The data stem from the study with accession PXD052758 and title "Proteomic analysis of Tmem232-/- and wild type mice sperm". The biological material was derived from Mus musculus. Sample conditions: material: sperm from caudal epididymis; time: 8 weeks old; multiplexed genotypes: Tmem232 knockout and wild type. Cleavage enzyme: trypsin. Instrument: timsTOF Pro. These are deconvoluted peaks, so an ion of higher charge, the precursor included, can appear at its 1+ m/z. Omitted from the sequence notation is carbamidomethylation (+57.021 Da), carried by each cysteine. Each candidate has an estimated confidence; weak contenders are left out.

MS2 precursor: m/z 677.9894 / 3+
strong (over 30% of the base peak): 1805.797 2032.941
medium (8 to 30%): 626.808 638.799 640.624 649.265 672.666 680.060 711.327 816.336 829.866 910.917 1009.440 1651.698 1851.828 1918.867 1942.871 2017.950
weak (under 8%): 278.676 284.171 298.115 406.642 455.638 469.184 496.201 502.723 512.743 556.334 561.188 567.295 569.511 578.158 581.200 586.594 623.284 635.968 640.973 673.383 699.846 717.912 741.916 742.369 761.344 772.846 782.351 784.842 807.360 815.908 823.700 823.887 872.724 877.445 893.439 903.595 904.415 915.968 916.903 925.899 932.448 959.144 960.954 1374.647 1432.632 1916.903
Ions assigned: {"1009.440": "y8", "829.866": "y13++", "1805.797": "y14 +F", "1918.867": "y15 +L", "877.445": "b7-H2O"}
Putative IDs:
1. LLFDQFMKKCEDGSWK 0.90
Chemical formula: C92H138N22O26S2 | Calculated mass: 2030.9594 Da | Matched intensity: 12% | Cleavages seen: 4 of 15 | Source protein: Acyl-coenzyme A thioesterase THEM4 (Them4, Q3UUI3)